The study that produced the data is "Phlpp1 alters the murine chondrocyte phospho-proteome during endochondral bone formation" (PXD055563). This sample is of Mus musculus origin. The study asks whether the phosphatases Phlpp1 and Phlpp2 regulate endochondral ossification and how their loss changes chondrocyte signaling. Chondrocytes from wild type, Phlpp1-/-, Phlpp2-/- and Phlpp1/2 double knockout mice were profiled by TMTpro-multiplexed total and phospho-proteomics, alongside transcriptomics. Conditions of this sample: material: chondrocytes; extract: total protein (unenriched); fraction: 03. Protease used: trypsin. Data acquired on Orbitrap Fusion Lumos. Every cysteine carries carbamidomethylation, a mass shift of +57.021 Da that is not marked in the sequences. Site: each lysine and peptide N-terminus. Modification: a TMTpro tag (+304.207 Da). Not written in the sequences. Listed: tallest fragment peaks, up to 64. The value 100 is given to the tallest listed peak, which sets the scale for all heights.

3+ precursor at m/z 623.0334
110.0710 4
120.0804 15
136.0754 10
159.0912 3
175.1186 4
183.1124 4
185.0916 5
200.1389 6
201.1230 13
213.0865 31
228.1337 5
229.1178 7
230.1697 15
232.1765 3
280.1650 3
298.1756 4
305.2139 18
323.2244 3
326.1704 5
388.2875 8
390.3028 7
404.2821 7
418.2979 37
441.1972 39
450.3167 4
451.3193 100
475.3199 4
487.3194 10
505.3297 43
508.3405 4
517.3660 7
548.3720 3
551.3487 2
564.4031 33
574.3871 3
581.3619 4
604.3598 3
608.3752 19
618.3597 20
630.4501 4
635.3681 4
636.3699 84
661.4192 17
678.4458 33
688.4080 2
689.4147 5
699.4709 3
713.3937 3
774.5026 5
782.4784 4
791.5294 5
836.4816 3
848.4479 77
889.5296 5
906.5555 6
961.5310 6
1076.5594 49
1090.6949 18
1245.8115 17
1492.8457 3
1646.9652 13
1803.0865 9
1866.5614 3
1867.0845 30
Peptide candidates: none found
Neutral mass: 1866.078 Da